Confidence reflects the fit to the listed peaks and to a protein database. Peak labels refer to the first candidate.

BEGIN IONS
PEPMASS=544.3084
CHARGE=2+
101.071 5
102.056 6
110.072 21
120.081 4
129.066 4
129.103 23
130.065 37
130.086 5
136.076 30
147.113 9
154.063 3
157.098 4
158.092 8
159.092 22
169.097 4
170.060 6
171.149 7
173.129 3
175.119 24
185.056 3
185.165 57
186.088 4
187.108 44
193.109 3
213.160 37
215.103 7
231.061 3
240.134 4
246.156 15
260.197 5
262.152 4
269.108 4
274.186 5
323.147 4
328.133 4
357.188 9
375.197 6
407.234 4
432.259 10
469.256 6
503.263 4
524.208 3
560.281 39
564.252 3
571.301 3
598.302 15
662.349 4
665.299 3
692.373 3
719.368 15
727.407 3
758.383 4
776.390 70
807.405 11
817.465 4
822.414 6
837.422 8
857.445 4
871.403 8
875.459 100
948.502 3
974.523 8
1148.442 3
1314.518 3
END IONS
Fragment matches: imm(E) 102.056 | int(VG-CO) 129.103 | int(VG) 157.098 | y1-NH3 158.092 | y1 175.119 | a2 185.165 | b2 213.160 | y2 262.152 | y4 432.259 | y6 662.349 | y7 719.368 | y8-H2O 758.383 | y8 776.390 | y9-H2O 857.445 | y9 875.459 | y10 974.523
Putative peptide: IVVGGTEGISR
Match confidence: almost certain, 99%
Molecular formula: C46H82N14O16
Calculated mass: 1086.6033 Da
Precursor error: -1.0 ppm
Matched intensity: 48%
Bond coverage: 8 of 10
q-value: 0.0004
From protein: Cleft lip and palate transmembrane protein 1 (CLPTM1) (Tb10.70.5220, Q38BZ8)
Position in protein: 89-99

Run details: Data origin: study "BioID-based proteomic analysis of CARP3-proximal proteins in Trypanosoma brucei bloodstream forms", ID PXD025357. The sample under study is from Trypanosoma brucei. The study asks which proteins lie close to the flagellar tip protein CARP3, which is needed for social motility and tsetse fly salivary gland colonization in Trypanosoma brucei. Sample conditions: material: cells; time: bloodstream form. Cleaved with trypsin. Acquisition was done on Q Exactive. Peaks come from MaxQuant's processed lists, in which most multiply charged fragments are given as 1+.